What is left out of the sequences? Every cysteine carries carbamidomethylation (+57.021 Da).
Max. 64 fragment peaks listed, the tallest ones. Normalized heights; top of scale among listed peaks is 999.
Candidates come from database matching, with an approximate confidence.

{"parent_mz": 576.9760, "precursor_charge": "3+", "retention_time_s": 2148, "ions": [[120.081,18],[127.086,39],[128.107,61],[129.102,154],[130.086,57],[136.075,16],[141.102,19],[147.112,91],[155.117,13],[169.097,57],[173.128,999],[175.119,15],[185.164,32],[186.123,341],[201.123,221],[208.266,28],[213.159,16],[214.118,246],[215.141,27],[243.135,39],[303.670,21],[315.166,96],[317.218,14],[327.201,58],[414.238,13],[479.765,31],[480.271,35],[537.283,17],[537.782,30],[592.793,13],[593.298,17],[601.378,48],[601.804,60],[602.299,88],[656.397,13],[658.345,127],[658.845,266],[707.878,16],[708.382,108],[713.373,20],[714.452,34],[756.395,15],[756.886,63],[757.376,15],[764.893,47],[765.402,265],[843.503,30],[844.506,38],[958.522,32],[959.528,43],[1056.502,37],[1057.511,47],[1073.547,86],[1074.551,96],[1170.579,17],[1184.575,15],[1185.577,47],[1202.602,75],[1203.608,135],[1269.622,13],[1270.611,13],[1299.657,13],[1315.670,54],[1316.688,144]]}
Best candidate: TVNVLEDDEIRQGIK (99%)
Modifications: none | Formula: C73H125N21O27 | Intensity explained: 67% | Backbone bonds with an ion: 11 of 14 | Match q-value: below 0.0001 | Precursor neutral mass: 1727.906 Da | Stretches of unproven order: T1-V2, R11-Q12, G13-I14
Marked peaks: 129.102 is y1-H2O, 130.086 is y1-NH3, 147.112 is y1, 173.128 is a2, 185.164 is VL-CO internal, 186.123 is VN-CO internal, 201.123 is b2, 213.159 is VL internal, 214.118 is VN internal, 215.141 is LE-CO internal, 243.135 is LE internal, 315.166 is b3, 317.218 is y3, 327.201 is NVL internal, 414.238 is b4, 479.765 is y8++, 480.271 is y8++ 13C, 537.283 is y9++, 592.793 is y10-H2O++, 593.298 is y10-NH3++, 601.378 is y5, 601.804 is y10++, 658.345 is y11++, 707.878 is y12++, 714.452 is y6, 756.395 is y13-NH3++, 764.893 is y13++, 843.503 is y7, 958.522 is y8, 1073.547 is y9, 1074.551 is y9 13C, 1184.575 is y10-H2O, 1185.577 is y10-NH3, 1202.602 is y10, 1315.670 is y11

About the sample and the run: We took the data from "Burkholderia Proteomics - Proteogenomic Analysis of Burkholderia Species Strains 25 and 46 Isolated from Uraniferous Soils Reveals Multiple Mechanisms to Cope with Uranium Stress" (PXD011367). Species sampled: Burkholderia sp. H5.7(2011). Experimental condition: strain: SRS-46; genome: SAMN08567954; material: cells; treatment: untreated (no uranium); dose: 0 µM uranium; time: 1 day; medium: 4 M medium with 0.04% yeast extract. Protease used: trypsin. Mass spectrometer: Q Exactive.